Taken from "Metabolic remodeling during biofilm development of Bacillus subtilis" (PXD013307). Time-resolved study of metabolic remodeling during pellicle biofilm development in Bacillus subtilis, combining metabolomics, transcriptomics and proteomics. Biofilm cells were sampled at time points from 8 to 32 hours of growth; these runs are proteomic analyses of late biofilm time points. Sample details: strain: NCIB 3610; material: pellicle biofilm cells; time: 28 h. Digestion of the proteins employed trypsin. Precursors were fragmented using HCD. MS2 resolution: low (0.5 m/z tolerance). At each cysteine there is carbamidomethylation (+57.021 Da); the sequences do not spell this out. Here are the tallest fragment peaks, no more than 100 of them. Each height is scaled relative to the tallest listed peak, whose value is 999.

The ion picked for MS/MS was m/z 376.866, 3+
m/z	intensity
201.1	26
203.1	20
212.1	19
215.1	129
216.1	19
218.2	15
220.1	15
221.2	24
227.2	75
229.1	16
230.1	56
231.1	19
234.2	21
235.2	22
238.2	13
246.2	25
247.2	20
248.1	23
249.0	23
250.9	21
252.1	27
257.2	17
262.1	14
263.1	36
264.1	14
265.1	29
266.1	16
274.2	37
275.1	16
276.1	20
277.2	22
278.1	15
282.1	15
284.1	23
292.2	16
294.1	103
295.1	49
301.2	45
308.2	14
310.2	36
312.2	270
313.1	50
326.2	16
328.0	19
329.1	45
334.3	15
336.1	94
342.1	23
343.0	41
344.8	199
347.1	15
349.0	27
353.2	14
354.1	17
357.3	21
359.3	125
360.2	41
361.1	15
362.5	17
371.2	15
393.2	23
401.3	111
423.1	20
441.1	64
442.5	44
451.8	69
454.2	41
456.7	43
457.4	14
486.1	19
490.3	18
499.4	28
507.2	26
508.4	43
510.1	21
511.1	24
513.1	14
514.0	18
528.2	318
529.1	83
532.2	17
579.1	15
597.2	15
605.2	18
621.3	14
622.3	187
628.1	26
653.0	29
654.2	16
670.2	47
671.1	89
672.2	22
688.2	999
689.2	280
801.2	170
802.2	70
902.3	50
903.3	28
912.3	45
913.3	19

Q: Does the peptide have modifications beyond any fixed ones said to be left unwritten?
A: Modifications to report: none.

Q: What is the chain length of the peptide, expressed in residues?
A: 9 residues.

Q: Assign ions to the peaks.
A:
y(5) 688.2
y(4) 528.2
y(5) isotope 689.2
y(2) 312.2
b(6)^2 or y(5)^2 344.8
y(6) 801.2
y(6)^2 401.3
y(2)-H2O 294.1
y(5)-NH3 671.1
y(4) isotope 529.1
b(2) 227.2
y(6) isotope 802.2
y(7) 902.3
y(7) isotope 903.3
y(5)-NH3 isotope 672.2

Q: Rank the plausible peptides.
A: ILTICSEHR
Assignment confidence: very high, 99%
Close rivals: n/a